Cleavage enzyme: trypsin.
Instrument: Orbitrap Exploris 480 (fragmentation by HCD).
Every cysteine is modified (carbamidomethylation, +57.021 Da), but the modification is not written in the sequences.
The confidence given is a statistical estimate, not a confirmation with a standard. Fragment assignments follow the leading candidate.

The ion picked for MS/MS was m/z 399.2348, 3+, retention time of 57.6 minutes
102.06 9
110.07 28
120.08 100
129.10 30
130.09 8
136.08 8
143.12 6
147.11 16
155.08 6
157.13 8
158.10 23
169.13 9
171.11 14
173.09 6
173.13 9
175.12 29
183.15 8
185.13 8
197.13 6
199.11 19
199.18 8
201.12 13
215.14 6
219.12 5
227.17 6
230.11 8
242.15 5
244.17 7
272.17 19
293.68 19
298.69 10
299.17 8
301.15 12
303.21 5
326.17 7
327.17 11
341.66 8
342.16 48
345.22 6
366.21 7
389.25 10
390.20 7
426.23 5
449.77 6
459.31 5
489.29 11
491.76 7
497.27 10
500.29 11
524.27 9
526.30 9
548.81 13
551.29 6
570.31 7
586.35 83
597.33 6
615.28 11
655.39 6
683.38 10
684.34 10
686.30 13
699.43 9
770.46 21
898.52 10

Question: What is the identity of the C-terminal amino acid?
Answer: R = arginine.

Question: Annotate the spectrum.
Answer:
175.12: y1 +R
303.21: y2 +K
489.29: y3 +W
586.35: y4 +P
293.68: y4^2+
699.43: y5 +I
770.46: y6 +A
898.52: y7 +Q
449.77: y7^2+
500.29: y8^2+ +T
548.81: y9^2+ +P
366.21: y9^3+
197.13: b2 +VP
426.23: b4 +TQ
497.27: b5 +A
169.13: a2
327.17: PTQ internal

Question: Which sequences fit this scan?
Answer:
- VPTQAIPWKR - secure